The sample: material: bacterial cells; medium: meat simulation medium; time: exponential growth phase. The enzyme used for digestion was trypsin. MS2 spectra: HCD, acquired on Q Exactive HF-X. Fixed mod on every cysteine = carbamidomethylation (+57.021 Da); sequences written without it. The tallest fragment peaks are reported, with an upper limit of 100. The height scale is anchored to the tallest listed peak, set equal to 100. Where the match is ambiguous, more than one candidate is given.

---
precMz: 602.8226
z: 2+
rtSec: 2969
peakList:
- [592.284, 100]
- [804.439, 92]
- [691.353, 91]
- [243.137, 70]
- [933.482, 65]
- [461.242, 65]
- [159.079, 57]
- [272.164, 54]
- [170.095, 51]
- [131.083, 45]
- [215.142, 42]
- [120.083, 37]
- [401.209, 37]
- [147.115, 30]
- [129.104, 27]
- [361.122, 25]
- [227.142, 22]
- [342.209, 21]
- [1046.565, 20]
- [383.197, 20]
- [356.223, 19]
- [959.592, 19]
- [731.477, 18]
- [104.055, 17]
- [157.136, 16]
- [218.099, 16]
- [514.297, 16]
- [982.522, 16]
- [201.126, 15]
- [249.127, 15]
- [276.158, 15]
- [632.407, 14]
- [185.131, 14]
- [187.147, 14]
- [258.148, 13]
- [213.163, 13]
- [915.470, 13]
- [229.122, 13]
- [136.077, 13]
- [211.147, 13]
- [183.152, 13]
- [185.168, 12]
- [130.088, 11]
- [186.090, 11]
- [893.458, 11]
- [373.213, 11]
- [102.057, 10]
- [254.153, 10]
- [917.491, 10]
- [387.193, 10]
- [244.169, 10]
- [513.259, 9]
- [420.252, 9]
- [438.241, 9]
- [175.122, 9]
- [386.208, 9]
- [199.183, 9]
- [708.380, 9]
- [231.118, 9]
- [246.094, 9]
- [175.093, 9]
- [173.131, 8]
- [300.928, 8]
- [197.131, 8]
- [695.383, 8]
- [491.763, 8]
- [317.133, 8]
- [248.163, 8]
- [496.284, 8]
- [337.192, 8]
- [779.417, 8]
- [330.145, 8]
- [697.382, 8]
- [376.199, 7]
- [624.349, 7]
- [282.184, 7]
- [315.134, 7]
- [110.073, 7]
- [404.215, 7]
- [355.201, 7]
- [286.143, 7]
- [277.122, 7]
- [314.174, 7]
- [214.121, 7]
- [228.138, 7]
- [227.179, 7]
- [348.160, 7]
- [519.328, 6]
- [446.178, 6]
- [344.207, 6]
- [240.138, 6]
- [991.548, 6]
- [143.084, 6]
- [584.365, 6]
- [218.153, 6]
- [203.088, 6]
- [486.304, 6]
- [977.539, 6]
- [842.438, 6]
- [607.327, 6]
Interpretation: SALELVMGQEK
ID confidence: almost certain
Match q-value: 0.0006
Organism: Carnobacterium maltaromaticum
Measured neutral mass: 1203.631 Da
Stretches of unproven order: S1-A2
Fragment assignments: {"imm(E)": 102.057, "imm(M)": 104.055, "y1-18": 129.104, "y1-17": 130.088, "a2": 131.083, "y1": 147.115, "int AL-28": 157.136, "b2": 159.079, "int AL": 185.131, "int LV-28": 185.168, "int GQ": 186.090, "int LV": 213.163, "int LE-28": 215.142, "int VM": 231.118, "int LE": 243.137, "a3": 244.169, "b3-18": 254.153, "y2-18": 258.148, "b3": 272.164, "y2": 276.158, "int ALE": 314.174, "int GQE": 315.134, "int MGQ": 317.133, "int ELV": 342.209, "int LVM": 344.207, "int LEL": 356.223, "a4": 373.213, "b4-18": 383.197, "y3-18": 386.208, "y3-17": 387.193, "b4": 401.209, "y3": 404.215, "int MGQE": 446.178, "y4": 461.242, "b5-18": 496.284, "b5": 514.297, "y5": 592.284, "y6": 691.353, "y7": 804.439, "y8-18": 915.470, "y8": 933.482, "y9": 1046.565}